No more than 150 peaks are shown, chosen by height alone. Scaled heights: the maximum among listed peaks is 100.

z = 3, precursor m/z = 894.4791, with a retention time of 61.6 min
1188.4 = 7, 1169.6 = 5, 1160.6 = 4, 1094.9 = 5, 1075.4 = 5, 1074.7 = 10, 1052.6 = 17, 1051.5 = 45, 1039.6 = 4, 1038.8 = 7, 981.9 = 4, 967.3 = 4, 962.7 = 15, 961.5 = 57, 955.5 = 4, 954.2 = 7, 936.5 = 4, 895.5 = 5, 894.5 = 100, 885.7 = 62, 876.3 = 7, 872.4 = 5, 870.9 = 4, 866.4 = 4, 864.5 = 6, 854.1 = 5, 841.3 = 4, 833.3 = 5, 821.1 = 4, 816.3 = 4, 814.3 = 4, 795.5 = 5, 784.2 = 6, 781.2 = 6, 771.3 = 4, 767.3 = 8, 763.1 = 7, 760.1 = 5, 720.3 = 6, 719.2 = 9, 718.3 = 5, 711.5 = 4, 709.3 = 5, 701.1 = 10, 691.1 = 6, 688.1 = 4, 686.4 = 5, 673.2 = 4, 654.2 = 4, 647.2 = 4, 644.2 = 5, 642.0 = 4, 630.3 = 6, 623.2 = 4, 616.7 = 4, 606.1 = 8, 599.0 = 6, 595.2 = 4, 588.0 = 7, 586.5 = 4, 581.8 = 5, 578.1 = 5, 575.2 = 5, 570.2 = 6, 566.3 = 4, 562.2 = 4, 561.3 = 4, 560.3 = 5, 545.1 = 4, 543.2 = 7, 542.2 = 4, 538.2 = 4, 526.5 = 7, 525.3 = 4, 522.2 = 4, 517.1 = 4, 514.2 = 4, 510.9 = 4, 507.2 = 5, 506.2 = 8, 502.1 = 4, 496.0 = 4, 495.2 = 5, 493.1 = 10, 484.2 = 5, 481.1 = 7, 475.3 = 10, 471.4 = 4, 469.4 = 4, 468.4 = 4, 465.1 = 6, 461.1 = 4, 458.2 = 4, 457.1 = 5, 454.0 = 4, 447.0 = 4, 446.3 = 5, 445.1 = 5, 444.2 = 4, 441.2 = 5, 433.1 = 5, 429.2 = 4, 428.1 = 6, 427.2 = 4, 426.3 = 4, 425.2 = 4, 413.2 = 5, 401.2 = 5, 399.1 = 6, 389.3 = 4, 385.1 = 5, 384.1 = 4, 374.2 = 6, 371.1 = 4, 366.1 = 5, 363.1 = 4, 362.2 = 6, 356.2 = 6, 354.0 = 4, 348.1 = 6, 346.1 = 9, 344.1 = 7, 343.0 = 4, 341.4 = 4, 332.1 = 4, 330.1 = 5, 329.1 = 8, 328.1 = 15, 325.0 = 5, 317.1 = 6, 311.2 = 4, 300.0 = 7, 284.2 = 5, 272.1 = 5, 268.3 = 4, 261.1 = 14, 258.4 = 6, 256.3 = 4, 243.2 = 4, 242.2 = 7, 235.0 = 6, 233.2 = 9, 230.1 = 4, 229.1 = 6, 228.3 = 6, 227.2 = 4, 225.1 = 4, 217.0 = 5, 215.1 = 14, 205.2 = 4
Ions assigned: 961.5 (y8); 328.1 (b3-H2O); 962.7 (y8 M+1); 1074.7 (y9); 493.1 (b4); 719.2 (b6); 233.2 (b2); 346.1 (b3); 767.3 (y6); 606.1 (b5); 1038.8 (y19++); 864.5 (y7); 630.3 (y5); 833.3 (b8); 389.3 (y3)
What it could be:
1) MTLFLIGGSENTETLLPPHLQLEK (confident, 99%)
Molecular formula: C121H197N29O37S
Calculated mass: 2680.4146 Da
Precursor error: +0.3 ppm
From protein: Putative zinc protease AlbF (albF, P71006)
Residues: 200-223
Species: Bacillus subtilis
Measured neutral mass: 2680.415 Da

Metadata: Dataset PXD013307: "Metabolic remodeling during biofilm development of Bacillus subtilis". The sample under study is from Bacillus subtilis subsp. subtilis NCIB 3610 = ATCC 6051 = DSM 10. Recorded for this sample: strain: NCIB 3610; material: pellicle biofilm cells; time: 32 h. For digestion, trypsin was used. Ion dissociation was performed by HCD. The fragment scans are low resolution (about ±0.5 m/z).